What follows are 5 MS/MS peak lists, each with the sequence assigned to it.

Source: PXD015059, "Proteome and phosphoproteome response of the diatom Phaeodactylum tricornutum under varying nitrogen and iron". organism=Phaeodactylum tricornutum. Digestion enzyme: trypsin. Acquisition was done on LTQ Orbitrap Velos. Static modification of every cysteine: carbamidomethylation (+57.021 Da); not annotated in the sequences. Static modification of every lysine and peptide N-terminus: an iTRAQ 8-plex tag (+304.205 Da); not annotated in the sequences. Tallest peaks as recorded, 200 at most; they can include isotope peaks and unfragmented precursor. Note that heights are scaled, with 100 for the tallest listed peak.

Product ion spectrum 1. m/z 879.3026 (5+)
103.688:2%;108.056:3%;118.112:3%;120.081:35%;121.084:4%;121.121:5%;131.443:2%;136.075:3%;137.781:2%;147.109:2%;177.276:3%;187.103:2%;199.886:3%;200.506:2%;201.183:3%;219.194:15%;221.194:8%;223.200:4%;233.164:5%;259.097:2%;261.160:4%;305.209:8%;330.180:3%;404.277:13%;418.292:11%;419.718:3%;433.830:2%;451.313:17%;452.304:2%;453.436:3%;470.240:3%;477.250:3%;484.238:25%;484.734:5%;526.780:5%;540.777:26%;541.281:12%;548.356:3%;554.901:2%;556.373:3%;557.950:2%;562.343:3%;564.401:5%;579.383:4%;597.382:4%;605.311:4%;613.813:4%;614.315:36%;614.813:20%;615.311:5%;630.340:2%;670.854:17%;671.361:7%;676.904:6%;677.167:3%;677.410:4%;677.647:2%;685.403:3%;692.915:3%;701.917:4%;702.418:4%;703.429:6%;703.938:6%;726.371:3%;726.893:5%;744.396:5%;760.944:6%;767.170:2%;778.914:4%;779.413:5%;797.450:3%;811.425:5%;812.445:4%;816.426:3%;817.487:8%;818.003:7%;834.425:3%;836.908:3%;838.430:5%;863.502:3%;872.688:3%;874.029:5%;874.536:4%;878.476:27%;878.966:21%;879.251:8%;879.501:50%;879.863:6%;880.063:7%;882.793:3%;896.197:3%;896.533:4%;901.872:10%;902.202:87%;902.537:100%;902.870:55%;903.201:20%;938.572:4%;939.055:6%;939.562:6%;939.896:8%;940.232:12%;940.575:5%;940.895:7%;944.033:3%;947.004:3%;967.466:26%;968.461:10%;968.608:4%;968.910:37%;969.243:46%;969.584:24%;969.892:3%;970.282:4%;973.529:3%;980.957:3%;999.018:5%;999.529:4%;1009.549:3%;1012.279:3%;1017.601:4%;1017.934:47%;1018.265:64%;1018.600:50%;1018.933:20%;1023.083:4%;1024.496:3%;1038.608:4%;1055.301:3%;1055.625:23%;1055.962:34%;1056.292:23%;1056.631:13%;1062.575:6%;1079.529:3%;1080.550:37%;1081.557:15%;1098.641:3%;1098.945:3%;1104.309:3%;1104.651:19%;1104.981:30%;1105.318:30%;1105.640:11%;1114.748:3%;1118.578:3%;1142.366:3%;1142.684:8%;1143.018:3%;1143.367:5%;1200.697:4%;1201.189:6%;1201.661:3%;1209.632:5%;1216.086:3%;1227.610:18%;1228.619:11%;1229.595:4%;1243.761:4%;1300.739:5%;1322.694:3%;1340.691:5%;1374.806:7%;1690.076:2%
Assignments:
118.112  reporter
121.121  reporter
233.164  internal IF-CO
261.160  internal IF
305.209  intact tag
418.292  b1+
451.313  y1+
556.373  y4++
562.343  b3+
703.429  y6++
760.944  y7++
817.487  y8++
838.430  b5+
874.029  y9++
874.536  y9++ isotope
902.202  y15+++
902.537  y15+++ isotope
902.870  y15+++ 2nd isotope
903.201  y15+++ 3rd isotope
938.572  y10++
967.466  b6+
968.461  b6+ isotope
968.910  y17+++
969.243  y17+++ isotope
969.584  y17+++ 2nd isotope
1017.934  y18+++
1018.265  y18+++ isotope
1018.600  y18+++ 2nd isotope
1018.933  y18+++ 3rd isotope
1038.608  y12++
1055.625  y19+++
1055.962  y19+++ isotope
1056.292  y19+++ 2nd isotope
1056.631  y19+++ 3rd isotope
1080.550  b7+
1081.557  b7+ isotope
1104.651  y20+++
1104.981  y20+++ isotope
1105.318  y20+++ 2nd isotope
1142.366  y21+++
1209.632  b8-H2O+
1227.610  b8+
1228.619  b8+ isotope
1322.694  b9-H2O+
1340.691  b9+
Shortlist:
* IGSM[Oxidation]EEIFLFSLPVKEAEIIDFFLKDK with an M+1 precursor: firm, 99%
Calculated mass: 4390.4825 Da | Cleavages seen: 17 of 26 | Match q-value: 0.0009 | Taxon: Phaeodactylum tricornutum | Precursor neutral mass: 4391.477 Da (M+1 peak)

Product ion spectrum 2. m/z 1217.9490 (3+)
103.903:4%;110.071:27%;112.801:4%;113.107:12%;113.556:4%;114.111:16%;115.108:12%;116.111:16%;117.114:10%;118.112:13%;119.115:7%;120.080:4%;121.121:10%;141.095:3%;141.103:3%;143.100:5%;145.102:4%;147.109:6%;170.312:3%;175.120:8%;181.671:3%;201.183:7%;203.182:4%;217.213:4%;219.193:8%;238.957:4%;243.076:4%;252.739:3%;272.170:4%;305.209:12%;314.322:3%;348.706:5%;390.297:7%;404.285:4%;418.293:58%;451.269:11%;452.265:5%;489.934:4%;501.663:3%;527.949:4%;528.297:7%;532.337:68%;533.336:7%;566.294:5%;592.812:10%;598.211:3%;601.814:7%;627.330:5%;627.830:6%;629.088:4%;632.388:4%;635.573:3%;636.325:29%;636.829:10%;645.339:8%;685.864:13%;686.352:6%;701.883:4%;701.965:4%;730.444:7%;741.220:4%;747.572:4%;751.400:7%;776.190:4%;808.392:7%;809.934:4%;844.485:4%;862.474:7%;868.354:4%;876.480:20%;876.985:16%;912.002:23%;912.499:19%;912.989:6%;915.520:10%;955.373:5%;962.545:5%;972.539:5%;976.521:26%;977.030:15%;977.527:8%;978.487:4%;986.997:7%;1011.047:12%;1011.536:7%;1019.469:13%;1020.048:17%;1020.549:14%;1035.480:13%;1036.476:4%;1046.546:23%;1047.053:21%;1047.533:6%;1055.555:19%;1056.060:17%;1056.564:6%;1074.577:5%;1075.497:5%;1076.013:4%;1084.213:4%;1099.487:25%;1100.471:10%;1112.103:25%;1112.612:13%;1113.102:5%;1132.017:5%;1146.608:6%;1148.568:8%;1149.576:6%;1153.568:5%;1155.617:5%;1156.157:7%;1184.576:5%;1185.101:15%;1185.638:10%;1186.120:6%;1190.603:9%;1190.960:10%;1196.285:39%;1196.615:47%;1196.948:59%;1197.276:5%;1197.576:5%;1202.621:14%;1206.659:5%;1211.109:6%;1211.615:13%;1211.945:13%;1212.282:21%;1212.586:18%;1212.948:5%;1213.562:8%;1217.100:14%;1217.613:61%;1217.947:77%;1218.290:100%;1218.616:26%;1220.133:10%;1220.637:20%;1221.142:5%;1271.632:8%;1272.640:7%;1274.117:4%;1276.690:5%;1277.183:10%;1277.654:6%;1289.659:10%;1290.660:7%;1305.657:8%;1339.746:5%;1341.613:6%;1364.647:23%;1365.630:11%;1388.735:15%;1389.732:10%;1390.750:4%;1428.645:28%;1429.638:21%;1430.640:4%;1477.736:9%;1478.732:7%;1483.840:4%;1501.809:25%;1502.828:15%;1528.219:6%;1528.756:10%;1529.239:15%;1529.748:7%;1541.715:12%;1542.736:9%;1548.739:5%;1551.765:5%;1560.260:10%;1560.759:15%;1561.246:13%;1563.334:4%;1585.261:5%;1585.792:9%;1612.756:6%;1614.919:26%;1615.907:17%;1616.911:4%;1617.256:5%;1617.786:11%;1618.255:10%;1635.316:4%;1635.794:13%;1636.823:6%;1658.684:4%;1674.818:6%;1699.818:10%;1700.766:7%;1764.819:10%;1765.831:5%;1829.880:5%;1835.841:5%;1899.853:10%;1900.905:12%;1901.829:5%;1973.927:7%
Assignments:
110.071  immonium H
113.107  reporter
114.111  reporter
115.108  reporter
116.111  reporter
117.114  reporter
118.112  reporter
119.115  reporter
121.121  reporter
175.120  y1+
390.297  a1+
418.293  b1+
451.269  y3+
532.337  b2+
533.336  b2+ isotope
566.294  y4+
730.444  b4+
844.485  b6+
876.480  b15++
876.985  b15++ isotope
912.002  b16++
912.499  b16++ isotope
915.520  b7+
972.539  b8+
976.521  b17++
977.030  b17++ isotope
977.527  b17++ 2nd isotope
1011.047  b18-H2O++
1011.536  b18-NH3++
1020.048  b18++
1020.549  b18++ isotope
1046.546  b19-H2O++
1047.053  b19-H2O++ isotope
1055.555  b19++
1056.060  b19++ isotope
1056.564  b19++ 2nd isotope
1075.497  y20++
1099.487  y10+
1112.103  b20++
1112.612  b20++ isotope
1146.608  b21-H2O++
1155.617  b21++
1202.621  b10+
1211.109  b22-H2O++
1211.615  prec-H2O+++
1211.945  prec-H2O+++ isotope
1212.282  prec-H2O+++ 2nd isotope
1212.586  y11+
1217.613  prec+++
1217.947  prec+++ isotope
1218.290  prec+++ 2nd isotope
1218.616  prec+++ 3rd isotope
1220.133  b22++
1220.637  b22++ isotope
1221.142  b22++ 2nd isotope
1271.632  b11-H2O+
1272.640  b11-H2O+ isotope
1276.690  b23++
1277.183  b23++ isotope
1289.659  b11+
1290.660  b11+ isotope
1341.613  y12+
1388.735  b12+
1389.732  b12+ isotope
1428.645  y13+
1429.638  y13+ isotope
1430.640  y13+ 2nd isotope
1477.736  b28-NH3++
1501.809  b13+
1541.715  y14+
1551.765  y31-NH3++
1560.260  y31++
1560.759  y31++ isotope
1612.756  y15+
1614.919  b14+
1699.818  y16+
1899.853  y18+
Shortlist:
* INPTGGAGTESVILHAESAISEIGSMGSNDLYR with an M+1 precursor: firm, 99%
Calculated mass: 3649.8201 Da | Cleavages seen: 23 of 32 | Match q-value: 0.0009 | Taxon: Phaeodactylum tricornutum | Precursor neutral mass: 3650.825 Da (M+1 peak)

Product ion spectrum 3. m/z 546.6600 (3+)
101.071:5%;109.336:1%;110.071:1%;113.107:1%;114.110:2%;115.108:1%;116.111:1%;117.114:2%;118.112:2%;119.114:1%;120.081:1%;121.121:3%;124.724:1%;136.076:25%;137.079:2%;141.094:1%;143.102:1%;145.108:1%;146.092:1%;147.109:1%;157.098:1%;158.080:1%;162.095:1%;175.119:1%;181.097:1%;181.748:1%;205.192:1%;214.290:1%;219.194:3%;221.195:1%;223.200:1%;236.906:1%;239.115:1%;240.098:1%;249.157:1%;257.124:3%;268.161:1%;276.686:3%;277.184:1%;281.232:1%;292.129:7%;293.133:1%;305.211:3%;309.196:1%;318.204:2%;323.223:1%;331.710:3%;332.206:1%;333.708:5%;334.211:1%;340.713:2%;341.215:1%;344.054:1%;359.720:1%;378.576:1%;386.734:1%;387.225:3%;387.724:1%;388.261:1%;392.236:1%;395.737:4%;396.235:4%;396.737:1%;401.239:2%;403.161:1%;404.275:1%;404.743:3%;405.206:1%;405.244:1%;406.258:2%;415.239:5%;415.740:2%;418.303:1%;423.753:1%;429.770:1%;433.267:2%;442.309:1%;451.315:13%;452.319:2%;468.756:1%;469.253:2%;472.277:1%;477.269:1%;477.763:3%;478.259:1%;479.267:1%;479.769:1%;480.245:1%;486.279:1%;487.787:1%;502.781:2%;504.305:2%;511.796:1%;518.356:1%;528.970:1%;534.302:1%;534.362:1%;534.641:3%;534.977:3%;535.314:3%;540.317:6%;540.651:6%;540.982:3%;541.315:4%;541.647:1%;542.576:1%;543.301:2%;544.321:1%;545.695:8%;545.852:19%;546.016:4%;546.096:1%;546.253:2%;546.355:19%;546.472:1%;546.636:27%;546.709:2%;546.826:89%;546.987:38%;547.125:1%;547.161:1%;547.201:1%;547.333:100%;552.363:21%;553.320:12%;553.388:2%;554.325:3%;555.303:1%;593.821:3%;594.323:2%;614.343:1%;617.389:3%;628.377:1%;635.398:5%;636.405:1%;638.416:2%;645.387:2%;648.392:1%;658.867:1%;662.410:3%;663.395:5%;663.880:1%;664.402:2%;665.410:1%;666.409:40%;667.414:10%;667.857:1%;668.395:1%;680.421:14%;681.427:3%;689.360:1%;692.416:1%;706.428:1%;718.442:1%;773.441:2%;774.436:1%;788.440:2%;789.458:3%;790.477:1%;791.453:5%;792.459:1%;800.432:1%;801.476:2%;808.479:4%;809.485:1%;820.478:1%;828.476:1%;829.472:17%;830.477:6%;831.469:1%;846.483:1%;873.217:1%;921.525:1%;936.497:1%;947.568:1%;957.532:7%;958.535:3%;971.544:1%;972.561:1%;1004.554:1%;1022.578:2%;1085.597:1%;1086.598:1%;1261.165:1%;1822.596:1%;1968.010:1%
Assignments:
101.071  immonium Q
113.107  reporter
114.110  reporter
115.108  reporter
116.111  reporter
117.114  reporter
118.112  reporter
119.114  reporter
121.121  reporter
136.076  immonium Y
137.079  immonium Y isotope
257.124  internal QQ
276.686  y2++
292.129  internal YQ
293.133  internal YQ isotope
305.211  intact tag
331.710  y3-H2O++
332.206  y3-NH3++
340.713  y3++
341.215  y3++ isotope
395.737  y4-H2O++
396.235  y4-H2O++ isotope
396.737  y4-H2O++ 2nd isotope
404.743  y4++
405.244  y4++ isotope
406.258  b1+
451.315  y1+
452.319  y1+ isotope
477.269  y5-H2O++
477.763  y5-NH3++
486.279  y5++
534.302  y6-NH3++
540.317  prec-H2O+++
540.651  prec-H2O+++ isotope
540.982  prec-H2O+++ 2nd isotope
541.315  prec-H2O+++ 3rd isotope
552.363  y2+
553.320  b2+
554.325  b2+ isotope
638.416  a3+
648.392  b3-H2O+
662.410  y3-H2O+
663.395  y3-NH3+
664.402  y3-NH3+ isotope
665.410  y3-NH3+ 2nd isotope
666.409  b3+
667.414  b3+ isotope
680.421  y3+
681.427  y3+ isotope
790.477  y4-H2O+
791.453  y4-NH3+
792.459  y4-NH3+ isotope
801.476  a4+
808.479  y4+
809.485  y4+ isotope
829.472  b4+
830.477  b4+ isotope
957.532  b5+
958.535  b5+ isotope
971.544  y5+
1085.597  b6+
1086.598  b6+ isotope
Shortlist:
* TFLYQQTK with an M+1 precursor: firm, 99%
Calculated mass: 1635.9446 Da | Cleavages seen: 7 of 7 | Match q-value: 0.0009 | Taxon: Phaeodactylum tricornutum | Precursor neutral mass: 1636.958 Da (M+1 peak)

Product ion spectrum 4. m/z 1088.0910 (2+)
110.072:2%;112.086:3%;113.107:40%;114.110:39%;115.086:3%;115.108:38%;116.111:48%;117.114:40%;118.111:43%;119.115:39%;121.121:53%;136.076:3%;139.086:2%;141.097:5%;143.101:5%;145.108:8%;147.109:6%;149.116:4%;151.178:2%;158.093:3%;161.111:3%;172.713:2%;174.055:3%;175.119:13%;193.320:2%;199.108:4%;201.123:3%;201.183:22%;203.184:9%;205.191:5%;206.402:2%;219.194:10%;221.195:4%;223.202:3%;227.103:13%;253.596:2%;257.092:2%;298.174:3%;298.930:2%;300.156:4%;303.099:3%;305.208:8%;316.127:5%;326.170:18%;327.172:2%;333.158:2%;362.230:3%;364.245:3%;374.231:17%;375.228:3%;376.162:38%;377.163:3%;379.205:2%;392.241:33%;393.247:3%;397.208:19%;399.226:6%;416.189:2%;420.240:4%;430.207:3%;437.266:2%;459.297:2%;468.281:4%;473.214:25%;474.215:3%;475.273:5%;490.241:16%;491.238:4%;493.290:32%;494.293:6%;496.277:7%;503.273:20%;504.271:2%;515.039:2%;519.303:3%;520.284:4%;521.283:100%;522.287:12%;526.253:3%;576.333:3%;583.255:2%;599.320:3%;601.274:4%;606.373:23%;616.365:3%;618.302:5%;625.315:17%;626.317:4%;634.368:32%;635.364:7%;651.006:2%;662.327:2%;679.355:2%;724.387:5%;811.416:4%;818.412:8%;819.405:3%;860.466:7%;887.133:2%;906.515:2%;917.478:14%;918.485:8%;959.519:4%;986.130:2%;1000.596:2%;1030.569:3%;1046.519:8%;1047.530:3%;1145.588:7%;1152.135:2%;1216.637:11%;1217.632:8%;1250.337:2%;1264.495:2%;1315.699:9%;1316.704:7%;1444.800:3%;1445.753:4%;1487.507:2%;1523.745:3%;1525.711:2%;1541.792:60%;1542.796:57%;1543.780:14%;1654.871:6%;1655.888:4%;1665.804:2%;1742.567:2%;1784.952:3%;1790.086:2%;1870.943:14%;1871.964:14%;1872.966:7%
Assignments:
112.086  immonium R-NH3
113.107  reporter
114.110  reporter
115.108  reporter
116.111  reporter
117.114  reporter
118.111  reporter
119.115  reporter
121.121  reporter
158.093  y1-NH3+
175.119  y1+
199.108  internal PE-CO
201.123  internal SL
227.103  internal PE
300.156  internal EVA
316.127  internal PW[Dioxidation]
326.170  internal PEV
327.172  internal PEV isotope
364.245  a1+
376.162  y2-NH3+
377.163  y2-NH3+ isotope
392.241  b1+
393.247  b1+ isotope
397.208  internal PEVA
473.214  y3-NH3+
474.215  y3-NH3+ isotope
490.241  y3+
493.290  a2+
494.293  a2+ isotope
496.277  internal PEVAV
503.273  b2-H2O+
521.283  b2+
522.287  b2+ isotope
601.274  y4-NH3+
606.373  a3+
616.365  b3-H2O+
618.302  y4+
625.315  internal PEVAVE
626.317  internal PEVAVE isotope
634.368  b3+
818.412  y6+
860.466  b5+
917.478  y7+
918.485  y7+ isotope
959.519  b6+
1030.569  b7+
1046.519  y8+
1047.530  y8+ isotope
1145.588  y9+
1216.637  y10+
1217.632  y10+ isotope
1315.699  y11+
1316.704  y11+ isotope
1444.800  b11+
1541.792  y13+
1542.796  y13+ isotope
1654.871  y14+
1655.888  y14+ isotope
Shortlist:
* SEIPEVAVEVSLQPW[Dioxidation]R: good, 90%
Calculated mass: 2174.1526 Da | Cleavages seen: 13 of 15 | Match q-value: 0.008 | Taxon: Phaeodactylum tricornutum | Precursor neutral mass: 2174.167 Da

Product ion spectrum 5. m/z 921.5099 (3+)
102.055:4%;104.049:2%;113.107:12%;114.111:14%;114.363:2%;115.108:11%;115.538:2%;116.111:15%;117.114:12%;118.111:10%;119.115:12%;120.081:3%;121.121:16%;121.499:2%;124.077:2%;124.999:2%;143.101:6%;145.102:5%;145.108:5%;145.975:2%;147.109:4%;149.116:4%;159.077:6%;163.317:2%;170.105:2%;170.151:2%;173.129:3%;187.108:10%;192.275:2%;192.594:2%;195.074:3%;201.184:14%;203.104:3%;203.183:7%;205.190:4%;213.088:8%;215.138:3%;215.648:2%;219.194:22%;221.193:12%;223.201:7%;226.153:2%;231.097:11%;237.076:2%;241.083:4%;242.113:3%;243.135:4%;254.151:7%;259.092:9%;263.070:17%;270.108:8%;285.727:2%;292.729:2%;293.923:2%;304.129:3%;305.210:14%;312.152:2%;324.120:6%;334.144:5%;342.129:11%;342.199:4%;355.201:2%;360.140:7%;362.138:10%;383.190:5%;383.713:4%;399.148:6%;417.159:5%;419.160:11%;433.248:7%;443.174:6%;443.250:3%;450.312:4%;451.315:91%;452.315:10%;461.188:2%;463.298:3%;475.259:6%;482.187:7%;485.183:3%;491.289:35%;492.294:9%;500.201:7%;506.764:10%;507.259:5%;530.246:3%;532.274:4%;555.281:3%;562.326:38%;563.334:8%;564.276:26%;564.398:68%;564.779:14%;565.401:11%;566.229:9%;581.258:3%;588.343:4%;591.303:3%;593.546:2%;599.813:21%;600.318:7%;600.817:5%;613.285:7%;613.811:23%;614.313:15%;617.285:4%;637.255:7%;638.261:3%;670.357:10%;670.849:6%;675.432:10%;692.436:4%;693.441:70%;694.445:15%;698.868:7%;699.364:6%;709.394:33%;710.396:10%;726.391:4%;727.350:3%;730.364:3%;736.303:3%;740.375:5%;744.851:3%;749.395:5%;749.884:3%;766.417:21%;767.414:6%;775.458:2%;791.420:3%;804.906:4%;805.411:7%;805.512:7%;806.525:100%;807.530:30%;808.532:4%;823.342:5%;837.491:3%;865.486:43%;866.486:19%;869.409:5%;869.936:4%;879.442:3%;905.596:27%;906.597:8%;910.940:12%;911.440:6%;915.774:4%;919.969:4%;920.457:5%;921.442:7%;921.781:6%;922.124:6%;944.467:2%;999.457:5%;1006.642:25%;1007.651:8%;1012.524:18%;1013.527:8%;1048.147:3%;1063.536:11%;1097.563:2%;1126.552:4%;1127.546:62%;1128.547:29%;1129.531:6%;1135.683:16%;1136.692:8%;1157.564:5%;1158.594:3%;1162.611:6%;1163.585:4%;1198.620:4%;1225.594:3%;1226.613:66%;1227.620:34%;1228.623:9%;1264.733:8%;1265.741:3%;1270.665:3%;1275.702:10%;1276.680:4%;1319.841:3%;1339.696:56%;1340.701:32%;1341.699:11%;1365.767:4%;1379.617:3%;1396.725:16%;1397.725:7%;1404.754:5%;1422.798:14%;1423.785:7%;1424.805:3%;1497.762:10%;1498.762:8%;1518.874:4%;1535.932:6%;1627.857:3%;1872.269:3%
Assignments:
102.055  immonium E
113.107  reporter
114.111  reporter
115.108  reporter
116.111  reporter
117.114  reporter
118.111  reporter
119.115  reporter
121.121  reporter
159.077  internal GT
203.104  internal TE-CO
213.088  internal TE-H2O
215.138  internal LE-CO
231.097  internal TE
241.083  internal EE-H2O
243.135  internal LE
259.092  internal EE
263.070  internal M[Oxidation]D
304.129  internal GVM[Oxidation]
305.210  intact tag
342.129  internal TEE-H2O
342.199  internal VLE
360.140  internal TEE
362.138  internal VM[Oxidation]D
417.159  internal GTEE
419.160  internal GVM[Oxidation]D
443.250  internal ETVL
451.315  y1+
452.315  y1+ isotope
461.188  internal TEET
463.298  a1+
491.289  b1+
492.294  b1+ isotope
562.326  b2+
563.334  b2+ isotope
564.398  y2+
565.401  y2+ isotope
675.432  y3-H2O+
693.441  y3+
694.445  y3+ isotope
709.394  b3+
710.396  b3+ isotope
766.417  b4+
767.414  b4+ isotope
806.525  y4+
807.530  y4+ isotope
808.532  y4+ 2nd isotope
837.491  a5+
865.486  b5+
866.486  b5+ isotope
905.596  y5+
906.597  y5+ isotope
1006.642  y6+
1007.651  y6+ isotope
1012.524  b6+
1013.527  b6+ isotope
1127.546  b7+
1128.547  b7+ isotope
1135.683  y7+
1136.692  y7+ isotope
1162.611  b8-CH4SO+
1198.620  a8+
1226.613  b8+
1227.620  b8+ isotope
1228.623  b8+ 2nd isotope
1264.733  y8+
1265.741  y8+ isotope
1275.702  b9-CH4SO+
1339.696  b9+
1340.701  b9+ isotope
1341.699  b9+ 2nd isotope
1365.767  y9+
1396.725  b10+
1397.725  b10+ isotope
1422.798  y10+
1497.762  b11+
1498.762  b11+ isotope
Shortlist:
* WAFGVM[Oxidation]DVLGTEETVLEIK with an M+1 precursor: firm, 99%
Calculated mass: 2760.4869 Da | Cleavages seen: 18 of 18 | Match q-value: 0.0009 | Taxon: Phaeodactylum tricornutum | Precursor neutral mass: 2761.508 Da (M+1 peak)